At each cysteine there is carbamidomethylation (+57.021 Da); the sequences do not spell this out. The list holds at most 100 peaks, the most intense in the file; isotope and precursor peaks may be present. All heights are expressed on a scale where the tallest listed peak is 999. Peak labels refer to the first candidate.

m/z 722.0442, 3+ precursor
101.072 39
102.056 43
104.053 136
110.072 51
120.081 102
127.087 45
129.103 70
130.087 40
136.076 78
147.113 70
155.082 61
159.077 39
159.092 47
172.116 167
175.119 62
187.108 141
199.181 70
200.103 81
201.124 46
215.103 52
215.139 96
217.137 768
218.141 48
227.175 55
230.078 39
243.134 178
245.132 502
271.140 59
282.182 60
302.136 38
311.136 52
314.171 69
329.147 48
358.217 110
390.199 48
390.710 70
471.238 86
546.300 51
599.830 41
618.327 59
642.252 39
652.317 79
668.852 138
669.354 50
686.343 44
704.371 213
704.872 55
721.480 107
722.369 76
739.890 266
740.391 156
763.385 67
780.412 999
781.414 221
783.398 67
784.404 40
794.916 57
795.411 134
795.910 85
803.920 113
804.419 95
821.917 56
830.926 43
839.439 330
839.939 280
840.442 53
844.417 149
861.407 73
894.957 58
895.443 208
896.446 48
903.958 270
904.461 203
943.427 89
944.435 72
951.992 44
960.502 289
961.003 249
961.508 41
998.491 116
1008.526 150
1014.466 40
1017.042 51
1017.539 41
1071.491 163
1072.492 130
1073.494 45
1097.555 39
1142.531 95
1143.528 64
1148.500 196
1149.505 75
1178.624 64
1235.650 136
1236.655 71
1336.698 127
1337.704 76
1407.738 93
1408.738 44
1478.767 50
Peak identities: 147.11 -> y1 +K, 390.20 -> y3 +NE, 546.30 -> y4 +R, 780.41 -> y6 +PH, 390.71 -> y6 2+, 895.44 -> y7 +D, 1008.53 -> y8 +I, 1178.62 -> y10 +GI, 1235.65 -> y11 +G, 618.33 -> y11 2+, 1336.70 -> y12 +T, 668.85 -> y12 2+, 1407.74 -> y13 +A, 704.37 -> y13 2+, 1478.77 -> y14 +A, 739.89 -> y14 2+, 803.92 -> y15 2+ +Q, 839.44 -> y16 2+ +A, 903.96 -> y17 2+ +E, 960.50 -> y18 2+ +L, 1017.04 -> y19 2+ +L, 245.13 -> b2 +ML, 358.22 -> b3 +L, 129.10 -> y1-H2O, 130.09 -> y1-NH3, 763.39 -> y6-NH3, 794.92 -> y15-H2O 2+, 795.41 -> y15-NH3 2+, 830.93 -> y16-NH3 2+, 894.96 -> y17-H2O 2+, 217.14 -> a2, 159.08 -> int TG, 199.18 -> int LL-CO, 200.10 -> int AQ, 215.14 -> int LE-CO, 227.18 -> int LL, 243.13 -> int LE, 271.14 -> int AQA, 311.14 -> int EAQ-H2O, 314.17 -> int LEA, 329.15 -> int EAQ, 101.07 -> imm. Q, 102.06 -> imm. E, 104.05 -> imm. M, 110.07 -> imm. H, 218.14 -> a2 iso1, 669.35 -> y12 2+ iso1, 704.87 -> y13 2+ iso1, 740.39 -> y14 2+ iso1, 781.41 -> y6 iso1, 795.91 -> y15-NH3 2+ iso1, 804.42 -> y15 2+ iso1, 839.94 -> y16 2+ iso1, 840.44 -> y16 2+ iso2, 896.45 -> y7 iso1, 904.46 -> y17 2+ iso1, 961.00 -> y18 2+ iso1, 961.51 -> y18 2+ iso2, 1017.54 -> y19 2+ iso1, 1236.66 -> y11 iso1, 1337.70 -> y12 iso1, 1408.74 -> y13 iso1
First choice: MLLEAQAATGGIIDPHRNEK
Match confidence: near certain
Modified residues: none
Elemental formula: C92H154N28O30S
Monoisotopic mass: 2163.1106 Da
Precursor error: +0.1 ppm
Matched intensity: 74%
Taxon: Homo sapiens
Observed mass: 2163.111 Da

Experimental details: Organism(s): Homo sapiens. Sample conditions: material: stimulated saliva; extract: LysC and trypsin digest; method: nano-LC C18 reversed phase, Q Exactive HF, top12 DDA HCD. Spectra were acquired by HCD fragmentation.